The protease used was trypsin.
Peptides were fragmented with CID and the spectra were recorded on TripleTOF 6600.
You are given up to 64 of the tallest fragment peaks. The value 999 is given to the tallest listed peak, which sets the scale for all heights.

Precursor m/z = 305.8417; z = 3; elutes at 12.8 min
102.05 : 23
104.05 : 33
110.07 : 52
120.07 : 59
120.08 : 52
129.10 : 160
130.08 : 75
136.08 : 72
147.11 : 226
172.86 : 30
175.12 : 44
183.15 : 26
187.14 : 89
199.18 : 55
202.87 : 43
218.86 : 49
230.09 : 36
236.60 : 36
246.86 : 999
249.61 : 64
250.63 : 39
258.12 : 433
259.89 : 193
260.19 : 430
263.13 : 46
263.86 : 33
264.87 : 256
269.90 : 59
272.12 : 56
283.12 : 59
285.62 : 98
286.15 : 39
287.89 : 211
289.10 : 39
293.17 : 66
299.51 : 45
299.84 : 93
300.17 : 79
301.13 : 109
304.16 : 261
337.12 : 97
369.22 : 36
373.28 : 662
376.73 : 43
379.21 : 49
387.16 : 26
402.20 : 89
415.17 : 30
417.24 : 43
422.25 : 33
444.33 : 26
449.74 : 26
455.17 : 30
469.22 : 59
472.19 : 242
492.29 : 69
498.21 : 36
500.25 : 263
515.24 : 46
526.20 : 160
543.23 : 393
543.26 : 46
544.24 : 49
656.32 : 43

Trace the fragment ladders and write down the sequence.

The 3+ precursor at m/z 305.8417 corresponds to a neutral mass of 914.503 Da.

For the y series, read from the C-terminus and start from water plus a proton (19.018):
y1 147.11: +128.09 = K
y2 260.19: +113.08 = L/I
y3 373.28: +113.09 = L/I
The last y ion falls 542.23 short of MH+, which corresponds to residues not identified by this step

Take a proton (1.007) as the start and read the b series from the N-terminus:
b2 301.13: +300.12 = a gap that may be H + Y, or N + W (this step gives no order)
b3 415.17: +114.04 = N
b4 472.19: +57.02 = G
b5 543.23: +71.04 = A
b6 656.32: +113.09 = L/I
Beyond the last b ion, up to the whole peptide (MH+, less water): 241.18 = a gap that may be K + L/I (this step gives no order)

Partial sequence: [300.12 Da]NGALLK. L stands for leucine or isoleucine, which have the same mass.

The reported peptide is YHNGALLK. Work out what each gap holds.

300.12: YH, 300.122 by calculation
The whole peptide comes to 914.497 Da, against 914.503 measured.

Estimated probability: 98%
Marked peaks:
- 147.11: y1
- 260.19: y2
- 373.28: y3
- 187.14: y3++
- 376.73: y7++
- 301.13: b2
- 415.17: b3
- 472.19: b4
- 236.60: b4++
- 543.23: b5
- 272.12: b5++
- 656.32: b6
- 129.10: y1-H2O
- 130.08: y1-NH3
- 283.12: b2-H2O
- 455.17: b4-NH3
- 526.20: b5-NH3
- 299.84: p-H2O+++
- 300.17: p-NH3+++
- 110.07: immonium H
- 136.08: immonium Y